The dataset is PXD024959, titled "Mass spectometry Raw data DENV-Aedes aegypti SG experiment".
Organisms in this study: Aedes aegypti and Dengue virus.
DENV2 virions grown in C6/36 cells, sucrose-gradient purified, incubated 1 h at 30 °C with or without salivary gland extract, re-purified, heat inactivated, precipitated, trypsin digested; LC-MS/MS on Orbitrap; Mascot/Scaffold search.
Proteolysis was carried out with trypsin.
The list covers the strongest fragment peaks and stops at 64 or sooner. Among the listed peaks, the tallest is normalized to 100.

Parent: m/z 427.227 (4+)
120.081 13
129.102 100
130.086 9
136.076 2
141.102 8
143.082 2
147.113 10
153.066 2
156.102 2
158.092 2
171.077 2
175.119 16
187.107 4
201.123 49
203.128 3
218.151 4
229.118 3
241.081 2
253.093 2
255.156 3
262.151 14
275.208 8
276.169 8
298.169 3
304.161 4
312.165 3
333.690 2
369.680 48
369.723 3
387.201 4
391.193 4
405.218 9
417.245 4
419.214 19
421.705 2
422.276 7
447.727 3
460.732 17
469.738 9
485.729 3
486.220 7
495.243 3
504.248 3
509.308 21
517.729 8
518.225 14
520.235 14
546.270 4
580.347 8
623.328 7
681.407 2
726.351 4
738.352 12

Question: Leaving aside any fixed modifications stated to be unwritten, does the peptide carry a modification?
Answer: The answer is no.

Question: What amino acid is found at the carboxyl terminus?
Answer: Lysine (K).

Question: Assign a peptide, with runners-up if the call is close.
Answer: {"TREVHDVTSTASFKK": 0.99}

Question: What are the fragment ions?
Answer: y1 147.113, y2 275.208, y3 422.276, y4 509.308, y4^2 255.156, y5 580.347, b3 387.201, b5 623.328, b5^2 312.165, b6 738.352, b6^2 369.680, b7^2 419.214, b8^2 469.738, y1-H2O 129.102, y1-NH3 130.086, y3-NH3^2 203.128, b8-H2O^2 460.732, b9-H2O^2 504.248, immonium F 120.081